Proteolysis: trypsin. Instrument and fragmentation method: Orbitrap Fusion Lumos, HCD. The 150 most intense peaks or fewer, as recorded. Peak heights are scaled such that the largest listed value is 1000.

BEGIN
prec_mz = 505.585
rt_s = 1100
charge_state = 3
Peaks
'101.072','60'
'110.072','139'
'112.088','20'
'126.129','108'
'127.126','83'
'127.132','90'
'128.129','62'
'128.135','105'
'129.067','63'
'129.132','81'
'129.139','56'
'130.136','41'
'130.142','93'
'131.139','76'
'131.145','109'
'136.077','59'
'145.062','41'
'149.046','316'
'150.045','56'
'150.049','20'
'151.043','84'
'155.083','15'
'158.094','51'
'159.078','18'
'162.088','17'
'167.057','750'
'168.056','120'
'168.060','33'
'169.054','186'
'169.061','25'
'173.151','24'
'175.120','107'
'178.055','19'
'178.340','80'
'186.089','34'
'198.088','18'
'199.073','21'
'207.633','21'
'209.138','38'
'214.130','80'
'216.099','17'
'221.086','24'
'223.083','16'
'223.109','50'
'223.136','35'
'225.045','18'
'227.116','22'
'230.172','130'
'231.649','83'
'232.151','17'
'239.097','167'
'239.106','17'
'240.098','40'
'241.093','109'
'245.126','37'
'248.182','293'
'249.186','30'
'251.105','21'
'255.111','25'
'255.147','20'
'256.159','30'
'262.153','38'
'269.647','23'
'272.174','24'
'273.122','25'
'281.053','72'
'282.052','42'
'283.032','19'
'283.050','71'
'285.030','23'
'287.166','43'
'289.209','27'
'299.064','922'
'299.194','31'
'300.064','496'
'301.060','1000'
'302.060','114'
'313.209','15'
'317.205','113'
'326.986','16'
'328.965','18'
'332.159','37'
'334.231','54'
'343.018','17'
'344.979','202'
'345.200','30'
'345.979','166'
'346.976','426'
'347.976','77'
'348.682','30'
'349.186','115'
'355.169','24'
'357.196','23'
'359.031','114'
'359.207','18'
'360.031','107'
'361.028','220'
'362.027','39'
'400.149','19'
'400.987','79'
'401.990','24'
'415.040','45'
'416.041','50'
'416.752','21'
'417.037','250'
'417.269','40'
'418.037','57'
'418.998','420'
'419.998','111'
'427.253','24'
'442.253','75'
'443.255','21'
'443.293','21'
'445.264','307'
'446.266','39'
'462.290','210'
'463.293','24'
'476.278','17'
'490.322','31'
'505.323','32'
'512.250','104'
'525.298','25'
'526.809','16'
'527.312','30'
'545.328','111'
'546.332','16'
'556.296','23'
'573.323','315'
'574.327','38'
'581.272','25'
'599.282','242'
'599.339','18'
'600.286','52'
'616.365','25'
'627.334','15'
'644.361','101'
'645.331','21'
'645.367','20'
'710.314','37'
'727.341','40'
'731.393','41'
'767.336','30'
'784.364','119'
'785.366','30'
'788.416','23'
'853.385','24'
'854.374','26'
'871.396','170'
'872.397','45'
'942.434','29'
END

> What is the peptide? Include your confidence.
[TMT6plex]-SQQASGQSYSSR (very strong, 99%)

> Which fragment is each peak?
101.072 (immonium Q), 112.088 (immonium R-NH3), 126.129 (reporter ion), 127.126 (reporter ion), 127.132 (reporter ion), 128.129 (reporter ion), 128.135 (reporter ion), 129.132 (reporter ion), 129.139 (reporter ion), 130.136 (reporter ion), 130.142 (reporter ion), 131.139 (reporter ion), 131.145 (reporter ion), 136.077 (immonium Y), 158.094 (y1-NH3), 175.120 (y1), 198.088 (internal ASG-H2O), 216.099 (internal ASG), 230.172 (tag ion), 245.126 (y2-NH3), 255.111 (internal SGQ-H2O), 262.153 (y2), 273.122 (internal SGQ), 289.209 (a1), 317.205 (b1), 332.159 (y3-NH3), 349.186 (y3), 355.169 (y6-H2O 2+), 417.269 (a2), 427.253 (b2-H2O), 445.264 (b2), 446.266 (b2 iso1), 512.250 (y4), 545.328 (a3), 546.332 (a3 iso1), 556.296 (b3-NH3), 573.323 (b3), 574.327 (b3 iso1), 581.272 (y5-H2O), 599.282 (y5), 600.286 (y5 iso1), 616.365 (a4), 627.334 (b4-NH3), 644.361 (b4), 645.367 (b4 iso1), 710.314 (y6-NH3), 727.341 (y6), 731.393 (b5), 767.336 (y7-NH3), 784.364 (y7), 785.366 (y7 iso1), 788.416 (b6), 853.385 (y8-H2O), 854.374 (y8-NH3), 871.396 (y8), 872.397 (y8 iso1), 942.434 (y9)

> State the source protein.
Keratin, type I cytoskeletal 16 (KRT16, P08779, Homo sapiens), residues 430 to 441.